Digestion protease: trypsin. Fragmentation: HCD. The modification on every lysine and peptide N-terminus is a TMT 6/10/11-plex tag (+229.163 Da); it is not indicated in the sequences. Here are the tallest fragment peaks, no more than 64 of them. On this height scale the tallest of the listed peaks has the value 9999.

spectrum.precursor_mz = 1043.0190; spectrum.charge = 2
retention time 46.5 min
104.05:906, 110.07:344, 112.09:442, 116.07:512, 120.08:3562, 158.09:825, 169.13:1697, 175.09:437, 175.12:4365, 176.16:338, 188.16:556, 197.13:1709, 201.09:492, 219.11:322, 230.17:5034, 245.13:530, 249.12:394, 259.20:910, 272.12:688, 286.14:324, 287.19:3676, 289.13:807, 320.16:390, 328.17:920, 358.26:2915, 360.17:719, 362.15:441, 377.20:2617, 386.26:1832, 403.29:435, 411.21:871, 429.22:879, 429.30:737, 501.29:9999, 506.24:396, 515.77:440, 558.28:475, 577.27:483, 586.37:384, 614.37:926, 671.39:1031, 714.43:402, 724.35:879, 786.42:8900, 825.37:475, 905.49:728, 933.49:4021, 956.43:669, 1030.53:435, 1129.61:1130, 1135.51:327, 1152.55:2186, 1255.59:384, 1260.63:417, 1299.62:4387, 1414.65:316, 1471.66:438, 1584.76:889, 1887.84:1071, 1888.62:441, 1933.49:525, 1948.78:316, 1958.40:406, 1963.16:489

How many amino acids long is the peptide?
17 residues.

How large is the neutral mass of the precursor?
2084.023 Da, i.e. (m/z − 1.00728) × 2.

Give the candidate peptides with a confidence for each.
* GVDLGDFPVMTFAEAMR	fairly high

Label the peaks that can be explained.
ion	m/z
M immonium	104.05
R-NH3 immonium	112.09
F immonium	120.08
y1-NH3	158.09
int PV-CO	169.13
y1	175.12
int PV	197.13
int AE	201.09
whole tag	230.17
int FP	245.13
int TF	249.12
a1	259.20
int AEA	272.12
int DLG	286.14
b1	287.19
y2-NH3	289.13
int TFA	320.16
int PVM	328.17
a2	358.26
y3-NH3	360.17
y3	377.20
b2	386.26
int PVMT	429.22
b3	501.29
y4	506.24
y5	577.27
b4	614.37
b5	671.39
y6	724.35
b6	786.42
a7	905.49
b7	933.49
y8	956.43
b8	1030.53
b9	1129.61
y10-NH3	1135.51
y10	1152.55
b10	1260.63
y11	1299.62
y12	1414.65
y13	1471.66
y14	1584.76

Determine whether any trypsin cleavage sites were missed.
Count: 0.

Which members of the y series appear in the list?
y1, y3, y4, y5, y6, y8, y10, y11, y12, y13 and y14.

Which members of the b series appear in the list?
b1, b2, b3, b4, b5, b6, b7, b8, b9 and b10.